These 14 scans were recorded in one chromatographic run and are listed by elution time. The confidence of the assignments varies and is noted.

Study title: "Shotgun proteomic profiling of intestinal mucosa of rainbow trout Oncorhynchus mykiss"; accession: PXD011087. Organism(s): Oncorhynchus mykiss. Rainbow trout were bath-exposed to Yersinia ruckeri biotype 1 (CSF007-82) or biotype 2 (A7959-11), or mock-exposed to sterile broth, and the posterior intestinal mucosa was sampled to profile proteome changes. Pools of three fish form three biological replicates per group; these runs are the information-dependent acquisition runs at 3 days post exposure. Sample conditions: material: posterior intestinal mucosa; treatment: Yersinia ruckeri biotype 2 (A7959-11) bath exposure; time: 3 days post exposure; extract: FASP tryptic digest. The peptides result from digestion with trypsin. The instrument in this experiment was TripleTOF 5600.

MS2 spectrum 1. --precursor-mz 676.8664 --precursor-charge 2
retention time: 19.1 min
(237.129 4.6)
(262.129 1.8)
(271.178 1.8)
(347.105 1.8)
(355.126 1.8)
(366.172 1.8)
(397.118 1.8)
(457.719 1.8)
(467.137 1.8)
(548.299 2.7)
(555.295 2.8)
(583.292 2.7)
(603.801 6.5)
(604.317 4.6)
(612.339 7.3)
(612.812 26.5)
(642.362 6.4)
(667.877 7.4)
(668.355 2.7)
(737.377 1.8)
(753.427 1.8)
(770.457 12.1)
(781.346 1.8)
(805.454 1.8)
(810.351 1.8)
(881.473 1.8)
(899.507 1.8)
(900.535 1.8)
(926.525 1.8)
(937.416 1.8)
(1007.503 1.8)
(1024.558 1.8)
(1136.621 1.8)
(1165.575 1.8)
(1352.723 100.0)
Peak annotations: 770.457 y(6), 899.507 y(7), 612.339 y(10)++, 583.292 b(5), 753.427 y(6)-NH3, 881.473 y(7)-H2O, 668.355 p-NH3++, 1352.723 p
Ranked matches:
1) EAPREPEQLRK | 90%
Matched intensity: 58% | Backbone bonds with an ion: 3 of 10 | Precursor neutral mass: 1351.718 Da

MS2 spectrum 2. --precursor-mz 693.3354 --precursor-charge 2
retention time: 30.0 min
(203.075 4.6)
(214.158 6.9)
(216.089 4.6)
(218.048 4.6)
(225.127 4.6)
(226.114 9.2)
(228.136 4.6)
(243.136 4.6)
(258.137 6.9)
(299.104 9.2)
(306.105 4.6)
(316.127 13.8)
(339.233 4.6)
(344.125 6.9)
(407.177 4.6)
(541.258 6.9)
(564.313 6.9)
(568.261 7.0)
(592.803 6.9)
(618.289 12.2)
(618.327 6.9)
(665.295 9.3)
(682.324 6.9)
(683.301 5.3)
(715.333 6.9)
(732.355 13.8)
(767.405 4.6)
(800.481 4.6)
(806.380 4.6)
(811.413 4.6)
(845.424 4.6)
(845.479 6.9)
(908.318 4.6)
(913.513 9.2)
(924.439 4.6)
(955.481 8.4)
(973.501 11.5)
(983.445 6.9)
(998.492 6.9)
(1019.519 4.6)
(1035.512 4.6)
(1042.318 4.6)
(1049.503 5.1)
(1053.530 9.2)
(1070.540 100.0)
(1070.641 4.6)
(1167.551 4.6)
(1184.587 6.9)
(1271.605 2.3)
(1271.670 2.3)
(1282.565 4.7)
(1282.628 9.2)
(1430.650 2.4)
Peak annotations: 732.355 y(6), 845.424 y(7), 973.501 y(8), 1070.540 y(9), 1184.587 y(10), 592.803 y(10)++, 1271.605 y(11), 316.127 b(3), 715.333 y(6)-NH3, 955.481 y(8)-H2O, 1053.530 y(9)-NH3, 1167.551 y(10)-NH3, 299.104 b(3)-NH3, 228.136 internal LN, 243.136 internal LE
Ranked matches:
1) NSNPQLNDNLEK | 99%
Matched intensity: 48% | Backbone bonds with an ion: 6 of 11 | Precursor neutral mass: 1384.656 Da

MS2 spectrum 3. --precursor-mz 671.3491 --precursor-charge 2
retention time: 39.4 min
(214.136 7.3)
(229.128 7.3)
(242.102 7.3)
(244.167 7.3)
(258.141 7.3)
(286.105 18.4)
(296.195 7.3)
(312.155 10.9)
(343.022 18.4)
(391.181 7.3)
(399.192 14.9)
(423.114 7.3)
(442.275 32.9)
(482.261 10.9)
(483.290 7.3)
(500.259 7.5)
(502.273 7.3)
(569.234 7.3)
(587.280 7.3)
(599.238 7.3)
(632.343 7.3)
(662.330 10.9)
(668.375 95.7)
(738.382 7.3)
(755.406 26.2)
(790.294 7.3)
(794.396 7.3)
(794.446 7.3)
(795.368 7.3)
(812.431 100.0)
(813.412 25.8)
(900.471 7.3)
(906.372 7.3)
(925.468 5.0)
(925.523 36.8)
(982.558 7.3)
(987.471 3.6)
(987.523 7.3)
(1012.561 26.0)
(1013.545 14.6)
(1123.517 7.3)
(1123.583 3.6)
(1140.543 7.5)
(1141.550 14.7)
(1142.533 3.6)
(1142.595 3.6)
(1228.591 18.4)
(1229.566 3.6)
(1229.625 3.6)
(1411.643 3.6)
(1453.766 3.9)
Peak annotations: 442.275 y(4), 668.375 y(6), 755.406 y(7), 812.431 y(8), 925.523 y(9), 1012.561 y(10), 738.382 y(7)-NH3, 1123.583 y(11)-H2O, 312.155 b(3)-H2O, 399.192 b(4)-H2O
Ranked matches:
1) LSESLGSPEPAVR | 90%
Matched intensity: 51% | Backbone bonds with an ion: 6 of 12 | Precursor neutral mass: 1340.684 Da

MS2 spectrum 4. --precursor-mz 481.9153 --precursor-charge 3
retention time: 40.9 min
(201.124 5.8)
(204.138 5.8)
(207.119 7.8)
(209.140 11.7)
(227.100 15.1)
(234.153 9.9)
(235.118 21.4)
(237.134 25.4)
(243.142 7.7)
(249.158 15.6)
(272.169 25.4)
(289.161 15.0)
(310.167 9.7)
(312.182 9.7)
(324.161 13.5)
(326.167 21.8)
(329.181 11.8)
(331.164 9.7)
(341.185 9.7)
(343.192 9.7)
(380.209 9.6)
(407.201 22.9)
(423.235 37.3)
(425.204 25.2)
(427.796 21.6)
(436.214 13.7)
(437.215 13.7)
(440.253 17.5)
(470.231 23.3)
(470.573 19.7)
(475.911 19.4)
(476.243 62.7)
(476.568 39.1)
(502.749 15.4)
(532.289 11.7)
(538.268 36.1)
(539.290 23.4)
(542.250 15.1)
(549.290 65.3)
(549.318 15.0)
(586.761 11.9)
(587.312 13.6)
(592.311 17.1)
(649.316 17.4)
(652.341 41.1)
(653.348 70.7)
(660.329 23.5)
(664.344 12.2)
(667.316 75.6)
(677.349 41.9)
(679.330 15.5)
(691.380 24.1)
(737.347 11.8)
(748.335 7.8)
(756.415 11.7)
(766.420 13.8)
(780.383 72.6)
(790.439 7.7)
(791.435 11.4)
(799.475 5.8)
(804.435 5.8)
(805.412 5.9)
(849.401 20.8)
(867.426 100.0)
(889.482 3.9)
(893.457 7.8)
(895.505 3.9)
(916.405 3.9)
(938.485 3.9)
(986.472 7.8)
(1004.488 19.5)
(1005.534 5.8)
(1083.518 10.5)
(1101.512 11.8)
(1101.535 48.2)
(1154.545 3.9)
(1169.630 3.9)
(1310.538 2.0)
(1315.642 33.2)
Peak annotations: 423.235 y(3), 538.268 y(4), 667.316 y(5), 780.383 y(6), 867.426 y(7), 1004.488 y(8), 502.749 y(8)++, 1101.535 y(9), 1315.642 y(11), 343.192 b(3), 440.253 b(4), 289.161 b(5)++, 664.344 b(6), 849.401 y(7)-H2O, 425.204 y(7)-H2O++, 986.472 y(8)-H2O, 1083.518 y(9)-H2O, 649.316 y(11)-H2O++, 227.100 b(2)-NH3, 326.167 b(3)-NH3, 324.161 b(6)-NH3++, 380.209 b(7)-H2O++, 475.911 p-H2O+++, 476.243 p-NH3+++, 201.124 internal SL, 235.118 internal PH
Ranked matches:
1) KDVPHSLEDFTR | 99%
Matched intensity: 47% | Backbone bonds with an ion: 8 of 11 | Precursor neutral mass: 1442.724 Da

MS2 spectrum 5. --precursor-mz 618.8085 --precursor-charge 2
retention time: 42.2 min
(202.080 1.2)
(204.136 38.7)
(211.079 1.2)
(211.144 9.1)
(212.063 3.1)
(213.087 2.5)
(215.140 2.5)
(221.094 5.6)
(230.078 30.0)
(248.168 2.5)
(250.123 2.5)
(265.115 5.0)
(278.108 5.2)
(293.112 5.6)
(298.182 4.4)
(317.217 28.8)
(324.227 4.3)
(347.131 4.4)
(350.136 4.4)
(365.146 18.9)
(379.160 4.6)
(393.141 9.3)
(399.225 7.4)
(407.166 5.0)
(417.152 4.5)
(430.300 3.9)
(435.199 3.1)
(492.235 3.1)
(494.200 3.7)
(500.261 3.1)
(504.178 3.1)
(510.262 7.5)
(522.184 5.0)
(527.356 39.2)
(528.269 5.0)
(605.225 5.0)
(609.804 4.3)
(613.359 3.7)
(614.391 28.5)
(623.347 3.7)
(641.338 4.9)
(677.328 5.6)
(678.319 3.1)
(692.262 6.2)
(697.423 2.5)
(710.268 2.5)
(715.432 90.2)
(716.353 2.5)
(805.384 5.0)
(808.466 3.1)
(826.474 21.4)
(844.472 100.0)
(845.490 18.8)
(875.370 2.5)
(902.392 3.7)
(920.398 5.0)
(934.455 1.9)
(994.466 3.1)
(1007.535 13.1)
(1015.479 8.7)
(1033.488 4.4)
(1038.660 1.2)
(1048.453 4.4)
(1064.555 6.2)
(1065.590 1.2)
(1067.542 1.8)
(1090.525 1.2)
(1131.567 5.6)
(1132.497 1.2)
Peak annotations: 204.136 y(2), 317.217 y(3), 430.300 y(4), 527.356 y(5), 614.391 y(6), 715.432 y(7), 844.472 y(8), 1007.535 y(9), 1064.555 y(10), 230.078 b(3), 393.141 b(4), 522.184 b(5), 710.268 b(7), 920.398 b(9), 1033.488 b(10), 1090.525 b(11), 697.423 y(7)-H2O, 826.474 y(8)-H2O, 212.063 b(3)-H2O, 504.178 b(5)-H2O, 605.225 b(6)-H2O, 692.262 b(7)-H2O, 902.392 b(9)-H2O, 1015.479 b(10)-H2O, 202.080 a(3), 365.146 a(4), 609.804 p-H2O++, 211.144 internal PL, 221.094 internal GY, 293.112 internal YE, 324.227 internal PLI, 350.136 internal GYE, 399.225 internal TSPL
Ranked matches:
1) DGGYETSPLIGK | 99%
Matched intensity: 78% | Backbone bonds with an ion: 10 of 11 | Precursor neutral mass: 1235.602 Da

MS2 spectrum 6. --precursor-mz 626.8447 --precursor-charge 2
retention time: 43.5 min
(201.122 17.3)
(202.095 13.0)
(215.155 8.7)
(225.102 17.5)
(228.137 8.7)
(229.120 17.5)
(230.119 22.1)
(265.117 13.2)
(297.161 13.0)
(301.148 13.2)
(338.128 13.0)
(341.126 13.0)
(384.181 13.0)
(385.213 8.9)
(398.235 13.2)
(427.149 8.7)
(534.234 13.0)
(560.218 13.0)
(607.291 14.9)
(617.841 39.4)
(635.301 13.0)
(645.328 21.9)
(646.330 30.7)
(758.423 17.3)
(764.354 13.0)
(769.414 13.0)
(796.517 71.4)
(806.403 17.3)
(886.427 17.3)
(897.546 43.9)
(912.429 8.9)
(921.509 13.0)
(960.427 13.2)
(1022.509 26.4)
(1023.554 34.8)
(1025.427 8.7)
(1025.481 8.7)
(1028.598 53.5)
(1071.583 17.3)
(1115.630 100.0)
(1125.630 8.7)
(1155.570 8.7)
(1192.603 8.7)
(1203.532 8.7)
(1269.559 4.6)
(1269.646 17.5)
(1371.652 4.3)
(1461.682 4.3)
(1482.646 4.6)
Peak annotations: 796.517 y(7), 897.546 y(8), 1028.598 y(9), 1115.630 y(10), 225.102 b(2), 338.128 b(3)-H2O, 617.841 p-H2O++
Ranked matches:
1) HSMTPAQVILR | 90%
Matched intensity: 37% | Backbone bonds with an ion: 4 of 10 | Precursor neutral mass: 1251.675 Da

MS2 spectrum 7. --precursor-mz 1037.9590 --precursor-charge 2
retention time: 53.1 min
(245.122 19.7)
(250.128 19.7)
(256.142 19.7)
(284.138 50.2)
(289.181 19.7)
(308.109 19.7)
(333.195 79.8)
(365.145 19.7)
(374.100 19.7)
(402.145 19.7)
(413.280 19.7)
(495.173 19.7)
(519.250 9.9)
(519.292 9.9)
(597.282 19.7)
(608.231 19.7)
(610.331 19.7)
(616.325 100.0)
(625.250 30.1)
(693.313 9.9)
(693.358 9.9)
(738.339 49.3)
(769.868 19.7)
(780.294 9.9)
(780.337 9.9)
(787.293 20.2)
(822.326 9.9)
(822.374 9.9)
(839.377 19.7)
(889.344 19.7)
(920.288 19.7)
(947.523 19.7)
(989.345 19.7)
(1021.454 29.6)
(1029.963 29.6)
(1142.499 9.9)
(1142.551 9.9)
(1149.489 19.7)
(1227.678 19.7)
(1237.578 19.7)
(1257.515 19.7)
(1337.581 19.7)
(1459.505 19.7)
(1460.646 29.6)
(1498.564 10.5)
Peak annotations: 333.195 y(2), 616.325 y(4), 1149.489 y(9), 1337.581 y(11), 625.250 b(5), 738.339 b(6), 839.377 b(7), 1142.499 b(10), 1257.515 b(11), 365.145 b(3)-H2O, 608.231 b(5)-NH3
Ranked matches:
1) HMNQNLTSTDDSDPWWK | 90%
Matched intensity: 38% | Backbone bonds with an ion: 8 of 16 | Precursor neutral mass: 2073.903 Da

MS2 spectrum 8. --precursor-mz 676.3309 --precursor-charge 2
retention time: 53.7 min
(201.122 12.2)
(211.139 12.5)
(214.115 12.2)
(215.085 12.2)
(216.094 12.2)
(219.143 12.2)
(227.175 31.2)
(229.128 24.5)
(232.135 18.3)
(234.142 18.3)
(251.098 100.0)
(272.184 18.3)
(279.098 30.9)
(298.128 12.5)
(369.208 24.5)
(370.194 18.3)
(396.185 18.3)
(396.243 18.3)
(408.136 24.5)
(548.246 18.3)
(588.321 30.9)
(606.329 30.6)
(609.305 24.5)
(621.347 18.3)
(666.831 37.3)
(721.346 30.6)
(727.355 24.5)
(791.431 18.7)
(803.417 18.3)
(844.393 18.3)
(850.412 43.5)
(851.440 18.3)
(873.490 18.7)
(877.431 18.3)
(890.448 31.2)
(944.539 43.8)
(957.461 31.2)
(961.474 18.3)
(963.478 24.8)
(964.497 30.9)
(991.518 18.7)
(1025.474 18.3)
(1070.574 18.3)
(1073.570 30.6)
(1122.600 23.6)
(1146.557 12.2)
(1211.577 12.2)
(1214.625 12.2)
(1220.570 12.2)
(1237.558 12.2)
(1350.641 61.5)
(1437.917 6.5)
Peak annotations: 234.142 y(2), 873.490 y(8), 944.539 y(9), 1073.570 y(10), 279.098 b(2), 408.136 b(3), 251.098 a(2)
Ranked matches:
1) DYEAMGPLQISK | 65%
2) DYEAM(ox)GPLQIAK | 20%
More than one peptide fits the precursor and some of the fragments.
Precursor neutral mass: 1350.647 Da

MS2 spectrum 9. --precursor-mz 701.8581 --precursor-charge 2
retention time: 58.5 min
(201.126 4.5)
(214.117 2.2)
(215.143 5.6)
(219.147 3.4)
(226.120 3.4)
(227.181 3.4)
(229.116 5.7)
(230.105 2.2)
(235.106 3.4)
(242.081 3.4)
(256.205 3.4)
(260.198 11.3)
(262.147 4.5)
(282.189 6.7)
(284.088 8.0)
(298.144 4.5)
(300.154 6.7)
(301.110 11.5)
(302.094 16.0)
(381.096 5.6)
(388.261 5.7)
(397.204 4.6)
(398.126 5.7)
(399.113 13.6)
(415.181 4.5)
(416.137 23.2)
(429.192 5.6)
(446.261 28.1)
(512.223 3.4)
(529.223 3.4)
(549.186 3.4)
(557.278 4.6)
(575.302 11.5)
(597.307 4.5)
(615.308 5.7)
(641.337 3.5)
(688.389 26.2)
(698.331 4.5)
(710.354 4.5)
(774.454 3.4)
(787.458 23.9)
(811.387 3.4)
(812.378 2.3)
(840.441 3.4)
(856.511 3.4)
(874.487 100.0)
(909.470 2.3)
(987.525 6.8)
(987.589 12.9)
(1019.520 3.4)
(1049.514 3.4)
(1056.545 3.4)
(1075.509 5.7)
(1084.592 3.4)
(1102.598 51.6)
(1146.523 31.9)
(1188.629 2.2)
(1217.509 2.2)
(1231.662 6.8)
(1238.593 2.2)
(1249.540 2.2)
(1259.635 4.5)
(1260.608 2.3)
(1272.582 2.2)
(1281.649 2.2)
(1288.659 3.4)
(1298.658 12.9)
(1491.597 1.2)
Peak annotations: 260.198 y(2), 446.261 y(4), 575.302 y(5), 688.389 y(6), 787.458 y(7), 874.487 y(8), 987.589 y(9), 1102.598 y(10), 1231.662 y(11), 1288.659 y(12), 301.110 b(3), 416.137 b(4), 529.223 b(5), 1084.592 y(10)-H2O, 284.088 b(3)-NH3, 398.126 b(4)-H2O, 399.113 b(4)-NH3, 811.387 b(8)-NH3, 1238.593 b(12)-H2O, 229.116 internal DI, 300.154 internal LEG, 415.181 internal GEDI
Ranked matches:
1) NGEDISVLEGELK | 99%
Matched intensity: 62% | Backbone bonds with an ion: 10 of 12 | Precursor neutral mass: 1401.702 Da

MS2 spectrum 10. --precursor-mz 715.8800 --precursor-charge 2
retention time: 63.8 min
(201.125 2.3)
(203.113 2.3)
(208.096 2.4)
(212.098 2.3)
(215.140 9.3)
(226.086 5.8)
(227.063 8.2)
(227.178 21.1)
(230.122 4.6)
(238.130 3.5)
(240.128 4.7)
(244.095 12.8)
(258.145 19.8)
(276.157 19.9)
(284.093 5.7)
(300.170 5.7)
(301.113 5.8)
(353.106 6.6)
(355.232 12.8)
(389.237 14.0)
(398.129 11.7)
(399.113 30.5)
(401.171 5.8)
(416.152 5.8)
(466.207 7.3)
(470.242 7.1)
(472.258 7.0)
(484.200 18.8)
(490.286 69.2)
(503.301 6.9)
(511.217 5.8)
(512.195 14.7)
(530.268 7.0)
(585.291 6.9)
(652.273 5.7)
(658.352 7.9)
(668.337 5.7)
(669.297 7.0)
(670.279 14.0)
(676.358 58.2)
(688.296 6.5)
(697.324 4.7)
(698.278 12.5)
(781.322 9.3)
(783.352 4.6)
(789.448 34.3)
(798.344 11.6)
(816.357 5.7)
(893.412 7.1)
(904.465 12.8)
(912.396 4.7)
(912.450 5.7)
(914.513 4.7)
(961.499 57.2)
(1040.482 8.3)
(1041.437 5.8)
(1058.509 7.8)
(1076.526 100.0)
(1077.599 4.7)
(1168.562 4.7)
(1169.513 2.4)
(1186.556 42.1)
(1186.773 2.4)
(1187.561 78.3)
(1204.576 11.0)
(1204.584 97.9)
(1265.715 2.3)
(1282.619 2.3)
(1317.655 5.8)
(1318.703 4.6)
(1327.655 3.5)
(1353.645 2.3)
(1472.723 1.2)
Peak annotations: 276.157 y(2), 389.237 y(3), 490.286 y(4), 676.358 y(5), 789.448 y(6), 904.465 y(7), 961.499 y(8), 1076.526 y(9), 1204.584 y(10), 1317.655 y(11), 227.178 b(2), 355.232 b(3), 258.145 y(2)-H2O, 658.352 y(5)-H2O, 1058.509 y(9)-H2O, 1186.556 y(10)-H2O, 1187.561 y(10)-NH3, 215.140 internal TL, 300.170 internal LW, 301.113 internal QDG
Ranked matches:
1) LIQDGDLWTLEK | 99%
Matched intensity: 65% | Backbone bonds with an ion: 10 of 11 | Precursor neutral mass: 1429.745 Da

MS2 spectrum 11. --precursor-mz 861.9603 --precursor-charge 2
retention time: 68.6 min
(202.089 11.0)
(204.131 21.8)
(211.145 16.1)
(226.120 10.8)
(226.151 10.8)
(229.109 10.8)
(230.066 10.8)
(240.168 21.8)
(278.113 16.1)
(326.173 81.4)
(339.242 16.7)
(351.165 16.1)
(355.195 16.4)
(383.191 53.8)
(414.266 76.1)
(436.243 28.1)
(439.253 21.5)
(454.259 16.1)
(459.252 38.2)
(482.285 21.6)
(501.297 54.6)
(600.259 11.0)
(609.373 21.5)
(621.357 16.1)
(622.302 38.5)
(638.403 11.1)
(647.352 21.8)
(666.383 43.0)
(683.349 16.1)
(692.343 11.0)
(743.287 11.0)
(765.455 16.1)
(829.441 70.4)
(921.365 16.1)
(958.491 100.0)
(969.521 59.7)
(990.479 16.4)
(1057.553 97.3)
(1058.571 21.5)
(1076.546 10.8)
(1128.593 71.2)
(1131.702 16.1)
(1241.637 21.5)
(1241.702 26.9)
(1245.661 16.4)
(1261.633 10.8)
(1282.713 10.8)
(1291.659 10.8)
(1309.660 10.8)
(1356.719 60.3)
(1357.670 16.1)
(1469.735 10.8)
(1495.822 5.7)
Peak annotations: 204.131 y(2), 414.266 y(4), 501.297 y(5), 829.441 y(9), 958.491 y(10), 1057.553 y(11), 1128.593 y(12), 1356.719 y(14), 666.383 b(7), 765.455 b(8), 1309.660 b(14), 1291.659 b(14)-H2O, 226.151 a(3), 211.145 internal PL, 326.173 internal PLD, 355.195 internal SPLG, 383.191 internal GPLD, 439.253 internal PLDL
Ranked matches:
1) VGPLDLAVEGGVDSPLGK | 90%
Matched intensity: 57% | Backbone bonds with an ion: 8 of 17 | Precursor neutral mass: 1721.906 Da

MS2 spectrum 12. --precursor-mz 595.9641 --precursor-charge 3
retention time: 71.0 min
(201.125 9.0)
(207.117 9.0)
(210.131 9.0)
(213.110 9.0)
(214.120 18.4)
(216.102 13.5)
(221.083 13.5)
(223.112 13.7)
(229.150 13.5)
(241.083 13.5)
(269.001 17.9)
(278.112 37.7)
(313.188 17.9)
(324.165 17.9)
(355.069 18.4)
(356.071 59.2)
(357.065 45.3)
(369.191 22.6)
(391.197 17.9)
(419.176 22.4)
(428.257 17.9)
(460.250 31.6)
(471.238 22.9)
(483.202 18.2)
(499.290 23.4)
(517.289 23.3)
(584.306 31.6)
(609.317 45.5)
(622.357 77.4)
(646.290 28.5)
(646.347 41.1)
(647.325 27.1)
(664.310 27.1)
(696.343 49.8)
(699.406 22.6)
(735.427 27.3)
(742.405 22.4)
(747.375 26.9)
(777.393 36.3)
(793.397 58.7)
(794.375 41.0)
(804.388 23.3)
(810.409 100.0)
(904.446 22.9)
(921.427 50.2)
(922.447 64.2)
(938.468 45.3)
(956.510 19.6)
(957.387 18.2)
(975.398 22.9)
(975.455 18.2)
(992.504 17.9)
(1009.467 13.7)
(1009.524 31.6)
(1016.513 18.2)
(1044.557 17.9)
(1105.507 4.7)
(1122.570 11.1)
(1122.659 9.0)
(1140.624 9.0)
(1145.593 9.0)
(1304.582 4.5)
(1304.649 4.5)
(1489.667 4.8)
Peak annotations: 609.317 y(5), 696.343 y(6), 810.409 y(7), 938.468 y(8), 1122.570 y(10), 278.112 b(2), 391.197 b(3), 664.310 b(5), 777.393 b(6), 428.257 y(4)-H2O, 921.427 y(8)-NH3, 646.290 b(5)-H2O, 313.188 internal LAQ
Ranked matches:
1) YNLSWLAQNSYEGLK | 99%
Matched intensity: 30% | Backbone bonds with an ion: 8 of 14 | Precursor neutral mass: 1784.870 Da

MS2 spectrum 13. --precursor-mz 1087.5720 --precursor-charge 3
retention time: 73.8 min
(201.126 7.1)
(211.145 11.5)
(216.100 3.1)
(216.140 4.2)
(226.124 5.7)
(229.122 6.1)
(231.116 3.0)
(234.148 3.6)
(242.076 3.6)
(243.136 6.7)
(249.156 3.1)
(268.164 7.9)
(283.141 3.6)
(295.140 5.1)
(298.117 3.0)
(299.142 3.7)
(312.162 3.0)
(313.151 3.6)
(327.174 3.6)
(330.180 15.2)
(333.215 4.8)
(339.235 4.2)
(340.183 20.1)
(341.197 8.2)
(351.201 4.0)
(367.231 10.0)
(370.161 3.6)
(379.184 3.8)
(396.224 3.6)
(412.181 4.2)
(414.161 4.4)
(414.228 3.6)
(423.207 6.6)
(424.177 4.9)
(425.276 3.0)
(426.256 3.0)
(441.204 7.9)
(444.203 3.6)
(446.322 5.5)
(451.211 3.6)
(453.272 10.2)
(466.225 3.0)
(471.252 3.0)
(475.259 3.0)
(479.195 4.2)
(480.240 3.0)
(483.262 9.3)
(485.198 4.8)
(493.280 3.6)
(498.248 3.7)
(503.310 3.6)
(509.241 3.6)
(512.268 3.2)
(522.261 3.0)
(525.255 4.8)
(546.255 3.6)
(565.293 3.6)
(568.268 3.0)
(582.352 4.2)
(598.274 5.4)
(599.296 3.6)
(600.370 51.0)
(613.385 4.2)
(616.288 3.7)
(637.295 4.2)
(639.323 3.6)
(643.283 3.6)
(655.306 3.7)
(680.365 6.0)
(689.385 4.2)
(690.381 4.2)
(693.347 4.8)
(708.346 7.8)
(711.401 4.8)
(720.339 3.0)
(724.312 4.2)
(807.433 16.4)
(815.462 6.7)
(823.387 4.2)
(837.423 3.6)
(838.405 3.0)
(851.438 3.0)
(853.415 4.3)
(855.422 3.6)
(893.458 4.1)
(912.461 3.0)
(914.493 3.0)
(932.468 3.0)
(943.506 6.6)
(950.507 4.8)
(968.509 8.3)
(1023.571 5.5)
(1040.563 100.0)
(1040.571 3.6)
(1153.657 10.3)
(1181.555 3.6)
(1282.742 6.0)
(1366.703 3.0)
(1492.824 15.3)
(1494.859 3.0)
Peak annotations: 234.148 y(2), 333.215 y(3), 503.310 y(5), 600.370 y(6), 815.462 y(8), 943.506 y(10), 1040.571 y(11), 1153.657 y(12), 1492.824 y(15), 201.126 b(2), 568.268 b(5), 655.306 b(6), 855.422 b(8), 968.509 b(9), 582.352 y(6)-H2O, 711.401 y(7)-NH3, 512.268 y(11)-NH3++, 689.385 y(14)-H2O++, 1366.703 y(29)-H2O++, 330.180 b(3)-H2O, 637.295 b(6)-H2O, 837.423 b(8)-H2O, 950.507 b(9)-H2O, 268.164 internal IPG, 283.141 internal GQP, 295.140 internal SQP-H2O, 313.151 internal SQP, 340.183 internal PLE, 367.231 internal PGLV, 396.224 internal IGQP, 453.272 internal PLEI
Ranked matches:
1) VTFYGSSLLDSGATAIGQPLEIPGASQPGLVSK | 90%
Matched intensity: 37% | Backbone bonds with an ion: 14 of 32 | Precursor neutral mass: 3259.694 Da

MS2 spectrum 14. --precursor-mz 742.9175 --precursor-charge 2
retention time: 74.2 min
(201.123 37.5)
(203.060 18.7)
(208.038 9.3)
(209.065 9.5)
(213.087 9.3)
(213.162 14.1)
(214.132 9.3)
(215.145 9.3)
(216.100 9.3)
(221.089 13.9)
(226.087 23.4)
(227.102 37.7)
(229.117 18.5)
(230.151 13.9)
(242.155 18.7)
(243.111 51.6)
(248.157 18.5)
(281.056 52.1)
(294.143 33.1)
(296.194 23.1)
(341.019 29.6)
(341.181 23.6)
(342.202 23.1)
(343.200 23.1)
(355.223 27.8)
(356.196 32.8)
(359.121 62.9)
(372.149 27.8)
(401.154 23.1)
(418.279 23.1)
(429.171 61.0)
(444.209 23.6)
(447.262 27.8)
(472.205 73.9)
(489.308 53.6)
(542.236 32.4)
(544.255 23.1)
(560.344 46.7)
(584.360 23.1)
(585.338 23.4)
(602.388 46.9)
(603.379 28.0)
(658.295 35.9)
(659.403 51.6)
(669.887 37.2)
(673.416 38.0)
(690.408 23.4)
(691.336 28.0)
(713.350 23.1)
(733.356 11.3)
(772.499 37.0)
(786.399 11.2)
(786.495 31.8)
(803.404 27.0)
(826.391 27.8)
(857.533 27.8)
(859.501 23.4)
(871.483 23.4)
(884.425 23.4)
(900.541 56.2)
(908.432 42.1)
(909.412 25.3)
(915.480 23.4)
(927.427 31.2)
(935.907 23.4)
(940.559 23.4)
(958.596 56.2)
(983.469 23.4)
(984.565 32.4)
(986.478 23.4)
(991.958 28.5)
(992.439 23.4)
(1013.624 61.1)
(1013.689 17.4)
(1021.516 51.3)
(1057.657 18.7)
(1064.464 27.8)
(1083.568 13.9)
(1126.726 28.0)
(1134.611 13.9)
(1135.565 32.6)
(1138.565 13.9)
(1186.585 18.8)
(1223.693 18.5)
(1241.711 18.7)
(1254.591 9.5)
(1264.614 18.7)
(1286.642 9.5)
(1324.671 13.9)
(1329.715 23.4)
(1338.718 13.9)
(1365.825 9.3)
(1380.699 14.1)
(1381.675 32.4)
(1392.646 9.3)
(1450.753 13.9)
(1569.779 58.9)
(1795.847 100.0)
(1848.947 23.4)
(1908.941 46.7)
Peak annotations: 447.262 y(4), 560.344 y(5), 659.403 y(6), 772.499 y(7), 900.541 y(8), 1013.624 y(9), 1126.726 y(10), 359.121 b(3), 472.205 b(4), 713.350 b(6), 1338.718 b(12), 343.200 y(3)-NH3, 444.209 a(4)
Ranked matches:
1) DDQLIQLVISNVK | 99%
Matched intensity: 19% | Backbone bonds with an ion: 8 of 12 | Precursor neutral mass: 1483.820 Da